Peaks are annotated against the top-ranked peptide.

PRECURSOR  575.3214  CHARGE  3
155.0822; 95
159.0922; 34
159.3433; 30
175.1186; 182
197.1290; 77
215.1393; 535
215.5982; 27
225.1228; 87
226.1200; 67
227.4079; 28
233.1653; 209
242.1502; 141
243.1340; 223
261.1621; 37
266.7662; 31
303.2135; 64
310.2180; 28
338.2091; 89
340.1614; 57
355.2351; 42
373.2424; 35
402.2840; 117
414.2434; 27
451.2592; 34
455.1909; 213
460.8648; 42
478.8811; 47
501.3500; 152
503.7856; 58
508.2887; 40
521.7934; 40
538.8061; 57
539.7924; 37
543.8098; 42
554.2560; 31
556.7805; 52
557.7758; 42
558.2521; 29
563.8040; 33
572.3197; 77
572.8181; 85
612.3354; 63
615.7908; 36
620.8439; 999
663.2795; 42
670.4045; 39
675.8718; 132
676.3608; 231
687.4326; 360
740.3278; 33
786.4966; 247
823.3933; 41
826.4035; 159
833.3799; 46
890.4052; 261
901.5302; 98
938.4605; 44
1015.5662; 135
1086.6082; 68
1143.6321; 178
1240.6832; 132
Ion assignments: {"155.0822": "internal-PG", "159.0922": "imm W", "175.1186": "y1", "215.1393": "a2", "225.1228": "b2-H2O", "226.1200": "internal-QP", "242.1502": "internal-LQ", "243.1340": "b2", "303.2135": "y2", "338.2091": "b3-H2O", "340.1614": "internal-PGAN", "355.2351": "internal-ILQ", "402.2840": "y3", "451.2592": "y7++", "455.1909": "internal-PGAND", "501.3500": "y4", "508.2887": "y8++", "543.8098": "y9++", "554.2560": "internal-PGANDV", "563.8040": "y10-NH3++", "572.3197": "y10++", "572.8181": "y10++ isotope", "612.3354": "y11-NH3++", "620.8439": "y11++", "670.4045": "y5-NH3", "675.8718": "y12-H2O++", "676.3608": "y12-NH3++", "687.4326": "y5", "786.4966": "y6", "901.5302": "y7", "938.4605": "b9", "1015.5662": "y8", "1086.6082": "y9", "1143.6321": "y10", "1240.6832": "y11"}
Candidate peptides:
1) EILQPGANDVWVVKR	very high
Formula: C78H126N22O22 | Mass error: +0.4 ppm | Backbone bonds with an ion: 12 of 14 | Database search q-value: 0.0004 | Observed mass: 1722.942 Da

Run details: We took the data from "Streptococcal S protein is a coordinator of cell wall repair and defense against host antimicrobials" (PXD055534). The specimen is from Streptococcus pneumoniae D39. Recorded for this sample: strain: D39; material: cell lysate; medium: C+Y medium; time: exponential phase (OD600 0.2); extract: GFP-Trap pull-down. Proteins were cut into peptides with trypsin. The data come from Orbitrap Exploris 480.